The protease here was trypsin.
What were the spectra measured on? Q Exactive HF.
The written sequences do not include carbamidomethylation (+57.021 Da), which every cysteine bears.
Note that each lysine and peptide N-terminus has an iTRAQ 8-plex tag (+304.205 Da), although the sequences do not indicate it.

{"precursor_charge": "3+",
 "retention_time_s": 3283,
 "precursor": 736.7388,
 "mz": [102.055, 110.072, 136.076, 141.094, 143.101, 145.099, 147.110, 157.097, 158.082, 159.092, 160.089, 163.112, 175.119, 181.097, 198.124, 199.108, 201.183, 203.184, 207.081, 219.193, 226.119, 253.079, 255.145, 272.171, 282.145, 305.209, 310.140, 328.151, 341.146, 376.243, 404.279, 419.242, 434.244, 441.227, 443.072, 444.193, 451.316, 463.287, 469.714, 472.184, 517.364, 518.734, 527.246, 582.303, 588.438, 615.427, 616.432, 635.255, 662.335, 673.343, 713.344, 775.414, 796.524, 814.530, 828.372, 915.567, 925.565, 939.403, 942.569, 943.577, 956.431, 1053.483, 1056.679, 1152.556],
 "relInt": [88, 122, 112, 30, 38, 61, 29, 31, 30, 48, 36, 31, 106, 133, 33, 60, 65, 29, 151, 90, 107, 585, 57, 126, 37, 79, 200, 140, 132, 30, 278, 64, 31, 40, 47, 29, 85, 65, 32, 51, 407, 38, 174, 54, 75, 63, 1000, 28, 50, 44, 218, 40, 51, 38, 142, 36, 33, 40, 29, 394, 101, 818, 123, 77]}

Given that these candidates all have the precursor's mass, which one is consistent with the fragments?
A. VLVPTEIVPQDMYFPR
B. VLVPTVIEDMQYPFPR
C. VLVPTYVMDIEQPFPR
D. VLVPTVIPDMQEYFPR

Candidate A, VLVPTEIVPQDMYFPR. Ion types: b and y; matched: 15 for A, 9 for B, 7 for C and 8 for D.

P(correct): 99%
Assignments: y1 +R 175.119 | y2 +P 272.171 | y3 +F 419.242 | y4 +Y 582.303 | y5 +M 713.344 | y6 +D 828.372 | y7 +Q 956.431 | y8 +P 1053.483 | y8++ 527.246 | y9 +V 1152.556 | b1 +V 404.279 | b2 +L 517.364 | b3 +V 616.432 | b5 +PT 814.530 | b6 +E 943.577 | y2-NH3 255.145 | y7-NH3 939.403 | y7-H2O++ 469.714 | y8-NH3++ 518.734 | b5-H2O 796.524 | b6-H2O 925.565 | a3 588.438 | PT-H2O internal 181.097 | PQ-CO internal 198.124 | PT internal 199.108 | PQ internal 226.119 | PTE-H2O internal 310.140 | PTE internal 328.151 | PQD internal 341.146 | PQDM internal 472.184 | imm E 102.055 | imm Y 136.076